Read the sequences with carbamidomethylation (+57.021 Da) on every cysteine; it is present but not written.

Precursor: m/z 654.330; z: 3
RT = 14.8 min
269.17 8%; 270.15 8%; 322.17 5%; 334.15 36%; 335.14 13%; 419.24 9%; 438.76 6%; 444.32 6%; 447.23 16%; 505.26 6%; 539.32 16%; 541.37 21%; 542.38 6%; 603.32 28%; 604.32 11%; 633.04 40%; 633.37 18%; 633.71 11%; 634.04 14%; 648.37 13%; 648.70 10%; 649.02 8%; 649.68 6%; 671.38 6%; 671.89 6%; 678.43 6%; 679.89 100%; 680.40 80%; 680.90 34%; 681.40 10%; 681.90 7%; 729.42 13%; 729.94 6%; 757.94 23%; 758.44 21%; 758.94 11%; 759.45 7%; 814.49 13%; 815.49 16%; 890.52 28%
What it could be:
* M(+15.99)GELGVPNGSLPDHPPTVK (99%)
Modifications: oxidation on M1 | Calculated monoisotopic mass: 1959.9724 Da | Share of listed intensity explained: 49% | Bonds covered: 8 of 18 | Protein: Medium-chain fatty acid ethyl ester synthase/esterase 2 (EHT1, P38295) | Location: 311-329 | Species: Saccharomyces cerevisiae | Precursor neutral mass: 1959.968 Da
Matched peaks:
m/z 444.32: y4
m/z 541.37: y5
m/z 678.43: y6
m/z 890.52: y8
m/z 679.89: y13^2+
m/z 729.42: y14^2+
m/z 757.94: y15^2+
m/z 334.15: b3
m/z 447.23: b4
m/z 603.32: b6
m/z 633.37: b13-H2O^2+
m/z 419.24: a4
m/z 814.49: b8 or y16^2+
m/z 648.37: parent-H2O^3+
m/z 542.38: y5 iso1
m/z 604.32: b6 iso1

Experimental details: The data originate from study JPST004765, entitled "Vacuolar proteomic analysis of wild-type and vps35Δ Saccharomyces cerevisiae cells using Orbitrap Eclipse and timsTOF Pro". Taxonomy: Saccharomyces cerevisiae. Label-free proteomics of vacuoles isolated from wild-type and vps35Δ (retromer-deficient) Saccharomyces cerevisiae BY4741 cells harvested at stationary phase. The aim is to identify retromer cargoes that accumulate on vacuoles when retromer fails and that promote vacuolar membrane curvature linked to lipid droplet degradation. Sample conditions: strain: BY4741; material: isolated vacuoles; genotype: wild type; time: stationary phase. Enzymatic digestion was performed using trypsin. Fragment tolerance: 0.5 m/z.